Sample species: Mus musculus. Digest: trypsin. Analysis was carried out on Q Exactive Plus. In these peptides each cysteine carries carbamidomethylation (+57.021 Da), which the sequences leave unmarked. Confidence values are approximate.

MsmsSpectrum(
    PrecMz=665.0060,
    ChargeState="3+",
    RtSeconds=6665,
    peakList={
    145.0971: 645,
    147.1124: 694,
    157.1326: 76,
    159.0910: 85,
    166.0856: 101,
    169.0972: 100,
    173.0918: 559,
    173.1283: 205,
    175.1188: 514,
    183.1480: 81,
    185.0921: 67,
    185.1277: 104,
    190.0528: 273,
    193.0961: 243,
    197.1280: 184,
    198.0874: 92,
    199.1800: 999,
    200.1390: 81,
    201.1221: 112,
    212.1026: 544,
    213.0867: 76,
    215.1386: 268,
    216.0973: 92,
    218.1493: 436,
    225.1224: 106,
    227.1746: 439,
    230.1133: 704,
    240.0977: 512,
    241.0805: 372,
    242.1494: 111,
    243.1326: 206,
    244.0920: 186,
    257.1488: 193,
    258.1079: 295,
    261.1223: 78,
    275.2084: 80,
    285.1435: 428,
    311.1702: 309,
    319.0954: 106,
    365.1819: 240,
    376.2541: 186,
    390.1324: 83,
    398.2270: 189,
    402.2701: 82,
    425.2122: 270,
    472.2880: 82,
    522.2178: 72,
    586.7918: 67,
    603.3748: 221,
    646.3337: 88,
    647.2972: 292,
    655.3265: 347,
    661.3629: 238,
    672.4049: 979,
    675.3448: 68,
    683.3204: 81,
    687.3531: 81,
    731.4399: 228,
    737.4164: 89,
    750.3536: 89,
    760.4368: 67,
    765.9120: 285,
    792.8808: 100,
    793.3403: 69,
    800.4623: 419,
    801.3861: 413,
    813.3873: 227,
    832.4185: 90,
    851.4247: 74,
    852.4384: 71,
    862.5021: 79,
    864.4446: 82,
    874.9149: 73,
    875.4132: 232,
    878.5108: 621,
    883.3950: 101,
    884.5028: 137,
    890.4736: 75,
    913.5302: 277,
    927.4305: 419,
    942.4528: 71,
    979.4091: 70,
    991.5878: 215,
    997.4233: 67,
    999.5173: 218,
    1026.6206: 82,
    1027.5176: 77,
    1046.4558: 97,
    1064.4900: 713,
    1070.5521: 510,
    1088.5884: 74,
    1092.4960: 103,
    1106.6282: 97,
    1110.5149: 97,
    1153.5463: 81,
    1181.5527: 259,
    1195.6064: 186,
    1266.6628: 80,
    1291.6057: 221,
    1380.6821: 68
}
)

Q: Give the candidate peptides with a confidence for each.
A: LLQEENCDIFQNLTKK
Match confidence: 99%
Competing matches: nothing close

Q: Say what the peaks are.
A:
147.11,y1
199.18,a2
227.17,b2
275.21,y2
376.25,y3
603.37,y5
731.44,y6
874.91,y14-H2O++
875.41,y14-NH3++
878.51,y7
991.59,y8
1088.59,y9-H2O
1106.63,y9
1266.66,y10
1380.68,y11

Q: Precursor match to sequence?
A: Error -1.2 ppm vs. calculated m/z 665.0068.

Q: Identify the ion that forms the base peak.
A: m/z 199.1800 represents a2, namely the first 2 residues (LL), charge 1+, minus CO.

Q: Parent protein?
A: 3',5'-cyclic-AMP phosphodiesterase 4D (Pde4d, Q01063), residues 481 to 496.